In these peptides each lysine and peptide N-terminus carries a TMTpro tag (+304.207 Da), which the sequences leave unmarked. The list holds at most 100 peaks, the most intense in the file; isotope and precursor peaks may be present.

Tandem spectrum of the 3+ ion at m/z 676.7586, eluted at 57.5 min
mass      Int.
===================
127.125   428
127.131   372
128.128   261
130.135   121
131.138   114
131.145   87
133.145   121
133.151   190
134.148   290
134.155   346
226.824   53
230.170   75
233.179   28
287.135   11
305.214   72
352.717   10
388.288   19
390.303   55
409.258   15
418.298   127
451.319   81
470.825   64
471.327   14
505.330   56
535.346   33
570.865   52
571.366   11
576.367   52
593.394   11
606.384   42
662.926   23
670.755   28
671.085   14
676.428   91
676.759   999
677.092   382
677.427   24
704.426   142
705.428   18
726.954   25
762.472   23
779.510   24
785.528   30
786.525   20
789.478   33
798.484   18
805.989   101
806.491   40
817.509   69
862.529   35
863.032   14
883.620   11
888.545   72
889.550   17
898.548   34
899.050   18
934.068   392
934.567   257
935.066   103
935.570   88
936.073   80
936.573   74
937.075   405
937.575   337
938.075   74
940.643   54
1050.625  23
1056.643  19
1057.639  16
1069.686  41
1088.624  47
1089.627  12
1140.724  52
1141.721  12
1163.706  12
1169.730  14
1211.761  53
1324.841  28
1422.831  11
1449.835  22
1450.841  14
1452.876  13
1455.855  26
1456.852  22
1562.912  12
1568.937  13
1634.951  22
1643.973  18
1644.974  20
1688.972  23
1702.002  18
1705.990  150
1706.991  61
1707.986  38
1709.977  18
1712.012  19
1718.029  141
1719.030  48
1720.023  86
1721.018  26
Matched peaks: 451.319 y1, 883.620 y2, 940.643 y3, 470.825 y3 2+, 1069.686 y4, 535.346 y4 2+, 1140.724 y5, 570.865 y5 2+, 1211.761 y6, 606.384 y6 2+, 1324.841 y7, 662.926 y7 2+, 726.954 y8 2+, 762.472 y9 2+, 805.989 y10 2+, 418.298 b1, 505.330 b2, 576.367 b3, 704.426 b4, 817.509 b5, 888.545 b6, 1088.624 b8, 789.478 b10 2+, 390.303 a1, 676.428 a4, 670.755 parent-H2O 3+, 676.759 parent 3+, 287.135 SAQ internal, 305.214 cleaved tag, 127.125 reporter ion, 127.131 reporter ion, 128.128 reporter ion, 130.135 reporter ion, 131.138 reporter ion, 131.145 reporter ion, 133.145 reporter ion, 133.151 reporter ion, 134.148 reporter ion, 134.155 reporter ion, 471.327 y3 2+ isotope, 571.366 y5 2+ isotope, 671.085 parent-H2O 3+ isotope, 677.092 parent 3+ isotope, 677.427 parent 3+ 2nd isotope, 705.428 b4 isotope, 806.491 y10 2+ isotope, 889.550 b6 isotope, 1089.627 b8 isotope, 1141.721 y5 isotope
Plausible peptides:
1. ISAQLAAEGKK (very strong)
Mods: only the fixed ones
Precursor error: -1.0 ppm
Explained intensity: 63%
Bonds covered: 10 of 10
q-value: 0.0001
Species: Bdellovibrio bacteriovorus
Measured neutral mass: 2027.254 Da

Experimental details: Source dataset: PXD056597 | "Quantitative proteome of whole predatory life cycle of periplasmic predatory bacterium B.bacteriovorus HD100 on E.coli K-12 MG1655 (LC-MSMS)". Species of origin: Bdellovibrio bacteriovorus HD100. Proteins were cut into peptides with trypsin. Run on Orbitrap Fusion Lumos.